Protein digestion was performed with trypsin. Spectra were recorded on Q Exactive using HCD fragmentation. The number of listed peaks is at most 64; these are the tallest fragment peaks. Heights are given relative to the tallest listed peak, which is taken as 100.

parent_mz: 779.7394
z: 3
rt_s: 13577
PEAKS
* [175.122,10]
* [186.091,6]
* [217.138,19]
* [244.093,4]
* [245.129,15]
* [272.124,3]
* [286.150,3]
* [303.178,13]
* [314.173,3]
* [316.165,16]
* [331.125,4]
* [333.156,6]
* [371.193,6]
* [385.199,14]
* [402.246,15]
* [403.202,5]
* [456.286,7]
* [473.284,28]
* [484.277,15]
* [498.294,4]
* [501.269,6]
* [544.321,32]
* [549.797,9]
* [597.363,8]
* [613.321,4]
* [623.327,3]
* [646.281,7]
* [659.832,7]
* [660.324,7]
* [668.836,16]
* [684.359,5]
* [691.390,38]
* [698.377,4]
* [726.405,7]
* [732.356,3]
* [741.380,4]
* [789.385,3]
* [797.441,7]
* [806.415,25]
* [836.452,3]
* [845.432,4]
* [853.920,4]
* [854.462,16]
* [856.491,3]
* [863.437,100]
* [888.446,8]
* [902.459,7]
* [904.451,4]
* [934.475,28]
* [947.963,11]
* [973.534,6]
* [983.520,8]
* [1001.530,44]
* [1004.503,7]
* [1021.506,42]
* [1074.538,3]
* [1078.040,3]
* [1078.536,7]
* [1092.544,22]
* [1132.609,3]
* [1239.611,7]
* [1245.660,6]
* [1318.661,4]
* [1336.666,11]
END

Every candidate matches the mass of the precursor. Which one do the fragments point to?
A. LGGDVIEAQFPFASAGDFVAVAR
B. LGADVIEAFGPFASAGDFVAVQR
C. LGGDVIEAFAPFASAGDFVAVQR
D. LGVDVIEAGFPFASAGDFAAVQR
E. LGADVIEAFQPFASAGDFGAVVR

LGVDVIEAGFPFASAGDFAAVQR, choice D.

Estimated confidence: near certain, 99%
Annotation:
ion	m/z
y8+	863.437
b10+	1001.530
y10+	1021.506
y6+	691.390
y5+	544.321
y4+	473.284
y9+	934.475
y7+	806.415
y11+	1092.544
b9+	854.462
int(PFA)	316.165
y13++	668.836
int(FP)	245.129
y3+	402.246
b5+	484.277
y2+	303.178
y13+	1336.666
b6+	597.363
b10-H2O+	983.520
y13-NH3++	660.324
b8+	797.441
y12+	1239.611
b7+	726.405
y13-H2O++	659.832
a10+	973.534
int(GVDV)	371.193
b12+	1245.660
y13-H2O+	1318.661
int(SAGD)	331.125
int(AGD)	244.093
y8-H2O+	845.432
b9-H2O+	836.452
int(VDV)	314.173
y7-NH3+	789.385
y2-NH3+	286.150
int(GVD)	272.124
y11-H2O+	1074.538